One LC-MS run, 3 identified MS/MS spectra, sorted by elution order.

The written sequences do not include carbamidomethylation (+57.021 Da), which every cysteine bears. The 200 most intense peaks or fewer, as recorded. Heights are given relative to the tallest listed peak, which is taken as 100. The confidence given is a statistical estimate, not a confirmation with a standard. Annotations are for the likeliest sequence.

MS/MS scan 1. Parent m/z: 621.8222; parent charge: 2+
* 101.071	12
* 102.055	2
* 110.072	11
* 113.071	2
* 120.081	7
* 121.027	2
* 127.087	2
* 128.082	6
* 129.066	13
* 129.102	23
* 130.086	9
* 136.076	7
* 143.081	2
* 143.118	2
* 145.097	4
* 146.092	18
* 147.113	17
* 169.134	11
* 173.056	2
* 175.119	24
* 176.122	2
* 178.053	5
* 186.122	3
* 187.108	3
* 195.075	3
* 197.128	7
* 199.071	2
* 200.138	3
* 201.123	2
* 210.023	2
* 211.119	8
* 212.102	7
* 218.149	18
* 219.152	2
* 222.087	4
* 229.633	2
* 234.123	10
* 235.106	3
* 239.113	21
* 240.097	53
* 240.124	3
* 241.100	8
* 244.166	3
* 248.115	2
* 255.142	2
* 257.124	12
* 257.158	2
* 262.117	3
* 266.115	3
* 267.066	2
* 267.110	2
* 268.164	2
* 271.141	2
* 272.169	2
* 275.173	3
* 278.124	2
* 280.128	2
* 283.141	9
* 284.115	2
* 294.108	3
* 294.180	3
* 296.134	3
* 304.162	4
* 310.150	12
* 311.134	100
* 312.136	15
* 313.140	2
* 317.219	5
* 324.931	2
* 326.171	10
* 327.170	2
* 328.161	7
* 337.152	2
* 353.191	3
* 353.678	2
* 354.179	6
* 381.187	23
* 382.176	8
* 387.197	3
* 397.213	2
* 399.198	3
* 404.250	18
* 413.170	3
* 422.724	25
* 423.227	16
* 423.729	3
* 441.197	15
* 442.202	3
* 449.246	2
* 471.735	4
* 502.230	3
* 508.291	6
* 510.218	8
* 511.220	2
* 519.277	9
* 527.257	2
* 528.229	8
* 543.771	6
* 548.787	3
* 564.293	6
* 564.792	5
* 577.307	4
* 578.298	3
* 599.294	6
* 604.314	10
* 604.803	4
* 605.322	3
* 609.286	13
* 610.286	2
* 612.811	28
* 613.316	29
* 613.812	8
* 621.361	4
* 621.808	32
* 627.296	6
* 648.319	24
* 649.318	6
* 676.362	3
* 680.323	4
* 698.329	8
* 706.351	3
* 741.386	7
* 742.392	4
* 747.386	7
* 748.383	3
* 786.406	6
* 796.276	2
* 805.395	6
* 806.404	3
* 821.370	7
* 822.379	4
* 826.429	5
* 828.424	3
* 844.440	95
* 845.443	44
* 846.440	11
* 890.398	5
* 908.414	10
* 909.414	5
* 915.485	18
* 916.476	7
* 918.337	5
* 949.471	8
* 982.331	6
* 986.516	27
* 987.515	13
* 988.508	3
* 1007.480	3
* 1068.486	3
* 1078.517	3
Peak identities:
- 101.071: a1
- 102.055: immonium E
- 129.102: y1-18
- 130.086: y1-17
- 143.081: int. AA
- 147.113: y1
- 169.134: int. PV-28
- 187.108: int. SV
- 197.128: int. PV
- 200.138: y2-18
- 201.123: y2-17
- 218.149: y2
- 219.152: y2 M+1
- 239.113: b2-18
- 240.097: b2-17
- 241.100: b2-17 M+1
- 257.124: b2
- 268.164: int. APV
- 271.141: int. QAA
- 310.150: b3-18
- 311.134: b3-17
- 312.136: b3-17 M+1
- 313.140: b3-17 M+2
- 317.219: y3
- 326.171: int. PVE
- 328.161: b3
- 381.187: b4-18
- 382.176: b4-17
- 399.198: b4
- 404.250: y4
- 422.724: y8(2+)
- 423.227: y8(2+) M+1
- 423.729: y8(2+) M+2
- 441.197: int. PVED
- 442.202: int. PVED M+1
- 519.277: y5
- 528.229: int. PVEDS
- 548.787: y11-18(2+)
- 577.307: b6-18
- 578.298: b6-17
- 612.811: parent-18(2+)
- 613.316: parent-18(2+) M+1
- 613.812: parent-18(2+) M+2
- 627.296: int. PVEDSV
- 648.319: y6
- 649.318: y6 M+1
- 706.351: b7-18
- 747.386: y7
- 748.383: y7 M+1
- 826.429: y8-18
- 844.440: y8
- 845.443: y8 M+1
- 846.440: y8 M+2
- 908.414: b9-18
- 909.414: b9-18 M+1
- 915.485: y9
- 986.516: y10
- 987.515: y10 M+1
- 1007.480: b10-18
- 1078.517: b11-18
Sequences that fit:
- QQAAPVEDSVAK, near certain
Mods: none
Formula: C52H87N15O20
Backbone bonds with an ion: 10 of 11

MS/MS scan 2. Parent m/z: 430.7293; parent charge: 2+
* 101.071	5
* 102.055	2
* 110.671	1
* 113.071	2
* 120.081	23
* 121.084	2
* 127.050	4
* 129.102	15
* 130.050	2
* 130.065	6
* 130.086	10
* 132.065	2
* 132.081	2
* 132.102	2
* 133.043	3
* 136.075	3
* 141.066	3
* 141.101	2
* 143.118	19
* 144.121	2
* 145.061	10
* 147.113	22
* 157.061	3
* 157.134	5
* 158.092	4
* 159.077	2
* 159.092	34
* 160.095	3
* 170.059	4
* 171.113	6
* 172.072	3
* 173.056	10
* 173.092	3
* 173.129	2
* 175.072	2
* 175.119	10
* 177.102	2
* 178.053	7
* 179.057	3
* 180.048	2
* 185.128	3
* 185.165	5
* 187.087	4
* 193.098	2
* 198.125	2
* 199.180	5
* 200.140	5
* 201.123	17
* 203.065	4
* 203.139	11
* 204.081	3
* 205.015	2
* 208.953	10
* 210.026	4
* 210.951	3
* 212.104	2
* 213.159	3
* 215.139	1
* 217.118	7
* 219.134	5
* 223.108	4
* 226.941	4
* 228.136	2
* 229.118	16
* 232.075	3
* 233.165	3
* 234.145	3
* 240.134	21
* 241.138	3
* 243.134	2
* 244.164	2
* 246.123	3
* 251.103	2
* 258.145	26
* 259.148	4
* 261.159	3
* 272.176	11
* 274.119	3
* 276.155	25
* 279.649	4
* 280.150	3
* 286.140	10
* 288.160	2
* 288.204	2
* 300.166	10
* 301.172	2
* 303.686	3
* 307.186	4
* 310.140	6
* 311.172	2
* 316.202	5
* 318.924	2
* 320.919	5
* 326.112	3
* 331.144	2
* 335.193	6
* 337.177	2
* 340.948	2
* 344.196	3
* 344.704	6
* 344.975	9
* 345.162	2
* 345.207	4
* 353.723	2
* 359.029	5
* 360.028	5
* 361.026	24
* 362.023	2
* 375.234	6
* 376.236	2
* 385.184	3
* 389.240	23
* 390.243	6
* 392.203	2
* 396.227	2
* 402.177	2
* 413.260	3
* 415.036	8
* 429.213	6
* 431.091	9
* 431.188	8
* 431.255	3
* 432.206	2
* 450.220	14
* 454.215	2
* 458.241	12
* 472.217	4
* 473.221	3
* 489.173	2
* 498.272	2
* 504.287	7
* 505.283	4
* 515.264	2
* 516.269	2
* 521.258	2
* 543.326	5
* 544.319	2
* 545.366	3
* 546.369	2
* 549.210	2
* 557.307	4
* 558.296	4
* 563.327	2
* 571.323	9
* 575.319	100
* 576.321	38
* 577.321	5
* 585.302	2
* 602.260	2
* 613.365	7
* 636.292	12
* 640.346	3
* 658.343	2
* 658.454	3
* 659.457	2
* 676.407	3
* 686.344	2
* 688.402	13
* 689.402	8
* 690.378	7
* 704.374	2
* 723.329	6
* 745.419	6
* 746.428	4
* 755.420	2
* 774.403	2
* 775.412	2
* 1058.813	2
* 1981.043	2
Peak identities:
- 102.055: immonium E
- 129.102: y1-18
- 130.086: y1-17
- 145.061: a2
- 147.113: y1
- 159.092: immonium W
- 160.095: immonium W M+1
- 173.056: b2
- 258.145: a3
- 259.148: a3 M+1
- 276.155: y2
- 279.649: y4-17(2+)
- 280.150: y4-17(2+) M+1
- 286.140: b3
- 288.160: y4(2+)
- 344.704: y5(2+)
- 345.207: y5(2+) M+1
- 389.240: y3
- 390.243: y3 M+1
- 429.213: int. WLE
- 472.217: b4
- 473.221: b4 M+1
- 557.307: y4-18
- 558.296: y4-17
- 575.319: y4
- 576.321: y4 M+1
- 577.321: y4 M+2
- 585.302: b5
- 688.402: y5
- 689.402: y5 M+1
- 745.419: y6
- 746.428: y6 M+1
Sequences that fit:
- DGIWLEK, near certain
Mods: none
Formula: C40H61N9O12
Backbone bonds with an ion: 6 of 6

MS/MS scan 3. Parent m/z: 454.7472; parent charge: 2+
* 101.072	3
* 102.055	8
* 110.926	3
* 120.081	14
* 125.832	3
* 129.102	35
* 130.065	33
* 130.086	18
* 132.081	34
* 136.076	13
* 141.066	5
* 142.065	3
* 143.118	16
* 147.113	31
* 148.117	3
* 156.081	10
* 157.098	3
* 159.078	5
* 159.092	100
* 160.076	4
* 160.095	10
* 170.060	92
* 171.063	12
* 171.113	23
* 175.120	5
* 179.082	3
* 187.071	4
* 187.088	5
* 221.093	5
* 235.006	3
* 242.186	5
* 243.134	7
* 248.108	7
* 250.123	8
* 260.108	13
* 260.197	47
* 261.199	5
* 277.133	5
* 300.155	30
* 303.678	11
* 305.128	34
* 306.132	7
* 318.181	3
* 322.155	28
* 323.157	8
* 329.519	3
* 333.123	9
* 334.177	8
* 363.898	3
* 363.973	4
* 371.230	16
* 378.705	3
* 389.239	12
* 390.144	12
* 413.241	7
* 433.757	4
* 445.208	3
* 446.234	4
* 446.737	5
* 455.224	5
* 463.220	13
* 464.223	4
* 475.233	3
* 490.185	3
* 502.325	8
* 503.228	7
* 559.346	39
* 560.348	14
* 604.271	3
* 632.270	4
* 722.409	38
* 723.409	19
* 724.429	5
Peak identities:
- 102.055: immonium E
- 129.102: y1-18
- 130.086: y1-17
- 136.076: immonium Y
- 147.113: y1
- 148.117: y1 M+1
- 159.092: immonium W
- 160.095: immonium W M+1
- 242.186: y2-18
- 260.197: y2
- 261.199: y2 M+1
- 300.155: int. GLE
- 322.155: a2
- 323.157: a2 M+1
- 334.177: int. YGL
- 371.230: y3-18
- 389.239: y3
- 413.241: int. GLEL
- 446.234: parent-17(2+)
- 463.220: int. YGLE
- 464.223: int. YGLE M+1
- 502.325: y4
- 559.346: y5
- 560.348: y5 M+1
- 722.409: y6
- 723.409: y6 M+1
Sequences that fit:
- WYGLELK, near certain
Mods: none
Formula: C45H65N9O11
Backbone bonds with an ion: 6 of 6

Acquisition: The proteins underwent trypsin digestion. The experiment used Q Exactive as its mass spectrometer.